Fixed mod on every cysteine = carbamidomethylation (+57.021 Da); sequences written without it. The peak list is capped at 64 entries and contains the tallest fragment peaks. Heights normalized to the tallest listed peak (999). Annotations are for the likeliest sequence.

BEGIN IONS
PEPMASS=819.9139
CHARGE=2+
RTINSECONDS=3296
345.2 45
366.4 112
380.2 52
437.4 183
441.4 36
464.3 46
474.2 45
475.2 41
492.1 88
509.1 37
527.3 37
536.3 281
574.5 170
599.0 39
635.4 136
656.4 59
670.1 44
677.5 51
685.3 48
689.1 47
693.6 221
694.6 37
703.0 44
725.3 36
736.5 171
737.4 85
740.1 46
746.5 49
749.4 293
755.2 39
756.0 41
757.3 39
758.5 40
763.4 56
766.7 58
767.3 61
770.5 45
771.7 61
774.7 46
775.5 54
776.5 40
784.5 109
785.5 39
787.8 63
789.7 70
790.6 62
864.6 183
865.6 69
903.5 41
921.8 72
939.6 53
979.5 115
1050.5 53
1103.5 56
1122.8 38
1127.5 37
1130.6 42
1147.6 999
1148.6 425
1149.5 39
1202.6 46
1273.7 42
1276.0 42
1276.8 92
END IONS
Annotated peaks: y3 +GQR[Label:13C(6)] at 366.4; y4 +A at 437.4; y5 +V at 536.3; y6 +V at 635.4; y7 +T at 736.5; y8 +Q at 864.6; y9 +D at 979.5; y10 +A at 1050.5; y11 +P at 1147.6; y11^2 at 574.5; y12 +E at 1276.8; b4 at 492.1; b7 +PAD at 775.5; b8 +Q at 903.5; b10 +TV at 1103.5; b11 +V at 1202.6; b12 +A at 1273.7; y11-NH3 at 1130.6; b3-H2O at 345.2; b4-H2O at 474.2; b7-H2O at 757.3; a4 at 464.3; y7 M+1 at 737.4; y8 M+1 at 865.6; y11 M+1 at 1148.6
Proposed sequence: FSQEPADQTVVAGQR[Label:13C(6)], probability 99%
PTMs: a heavy SILAC label on R15
Formula: C63[13C]6H109N21O25
Theoretical neutral mass: 1637.8105 Da
Precursor mass error: +1.7 ppm
Backbone bonds with an ion: 10 of 14
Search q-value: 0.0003
Protein: Kin of IRRE-like protein 1 (KIRREL1, Q96J84)
Taxon: Homo sapiens
Precursor neutral mass: 1637.813 Da
Stretches of unproven order: F1-Q3, G13-R15

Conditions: Organism(s): Homo sapiens. SILAC-labelled (light/medium/heavy) RPE-1 cells lysed in NP40 buffer; GFP nanotrap immunoisolation; pooled beads eluted in LDS buffer; SDS-PAGE separation; LC-MS/MS on LTQ Orbitrap Velos. The peptides come from proteins digested with trypsin. MS2 spectra: CID, acquired on LTQ Orbitrap Velos. The fragment scans are low resolution (about ±0.5 m/z).